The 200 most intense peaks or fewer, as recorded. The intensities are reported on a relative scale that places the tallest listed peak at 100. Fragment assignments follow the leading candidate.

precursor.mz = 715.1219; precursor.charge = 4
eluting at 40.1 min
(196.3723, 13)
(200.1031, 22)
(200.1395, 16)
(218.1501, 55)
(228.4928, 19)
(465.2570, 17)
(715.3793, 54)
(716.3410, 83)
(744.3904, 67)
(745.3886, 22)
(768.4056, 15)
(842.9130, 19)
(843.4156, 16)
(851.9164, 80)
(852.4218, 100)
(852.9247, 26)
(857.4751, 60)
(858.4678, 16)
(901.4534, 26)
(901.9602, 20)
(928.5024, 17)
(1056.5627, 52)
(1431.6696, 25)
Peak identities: 218.1501 -> y2 +AK | 1431.6696 -> y14 | 851.9164 -> y17(2+) +GTI | 901.4534 -> y18(2+) +V | 744.3904 -> b7 | 857.4751 -> b8 +I | 928.5024 -> b9 +A | 1056.5627 -> b10 +Q | 200.1395 -> y2-H2O | 842.9130 -> y17-H2O(2+) | 200.1031 -> internal AQ | 745.3886 -> b7+i | 843.4156 -> y17-H2O(2+)+i | 852.4218 -> y17(2+)+i | 852.9247 -> y17(2+)+2i | 901.9602 -> y18(2+)+i
Call: KVTTNAEIAQVGTISAN(-nh3)GDKEVGEMIAK
P(correct): 35%
Observed mass: 2856.458 Da

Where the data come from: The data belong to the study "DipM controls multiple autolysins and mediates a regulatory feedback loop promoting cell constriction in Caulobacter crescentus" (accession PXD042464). The sample under study is from Caulobacter vibrioides. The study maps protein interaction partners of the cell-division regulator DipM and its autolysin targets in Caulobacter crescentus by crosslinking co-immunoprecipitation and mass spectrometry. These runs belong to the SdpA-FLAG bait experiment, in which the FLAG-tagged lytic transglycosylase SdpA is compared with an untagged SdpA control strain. Recorded for this sample: strain: NA1000 derivative; material: cells; extract: anti-FLAG co-immunoprecipitation after formaldehyde crosslinking. enzyme=trypsin. Spectra were recorded on Q Exactive Plus using HCD fragmentation.